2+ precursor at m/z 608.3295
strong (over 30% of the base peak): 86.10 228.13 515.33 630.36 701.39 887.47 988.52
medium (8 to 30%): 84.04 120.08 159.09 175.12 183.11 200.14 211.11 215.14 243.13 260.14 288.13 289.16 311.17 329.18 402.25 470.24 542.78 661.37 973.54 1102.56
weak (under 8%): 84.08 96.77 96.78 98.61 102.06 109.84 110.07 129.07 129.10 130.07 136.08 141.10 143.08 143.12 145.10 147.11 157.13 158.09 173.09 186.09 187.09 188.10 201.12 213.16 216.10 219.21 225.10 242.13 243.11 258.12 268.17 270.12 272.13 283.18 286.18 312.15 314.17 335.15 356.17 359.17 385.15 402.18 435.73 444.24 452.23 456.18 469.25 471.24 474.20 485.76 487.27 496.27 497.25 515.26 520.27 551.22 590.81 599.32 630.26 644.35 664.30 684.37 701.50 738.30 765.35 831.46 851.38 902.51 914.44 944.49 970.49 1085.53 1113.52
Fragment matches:
y1 175.12
y2 289.16
y3 402.25
y4 515.33
y5 630.36
y6 701.39
y7 887.47
y7++ 444.24
y8 988.52
y9 1102.56
b2 228.13
b3 329.18
b4 515.26
y1-NH3 158.09
y2-NH3 272.13
y6-NH3 684.37
y7-NH3++ 435.73
y8-H2O++ 485.76
y9-NH3 1085.53
y9-H2O++ 542.78
b2-NH3 211.11
b3-H2O 311.17
b3-NH3 312.15
b4-H2O 497.25
a2 200.14
a4 487.27
precursor-H2O++ 599.32
int NT-CO 188.10
int NT 216.10
int WA 258.12
int TW-CO 260.14
int TW-H2O 270.12
int TW 288.13
int TWA 359.17
int NTW 402.18
int TWAD 474.20
Imm-L/I 86.10
Imm-W 159.09
Candidate peptides:
  LNTWADILNR - low
  INTWADIINR - low
The sequence fits with Ile and with Leu.
Measured neutral mass: 1214.644 Da

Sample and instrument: Recorded for this sample: organism: Synechococcus; treatment: cyanophage infection. The peptides come from proteins digested with trypsin. How were the spectra acquired? On Q Exactive, using HCD.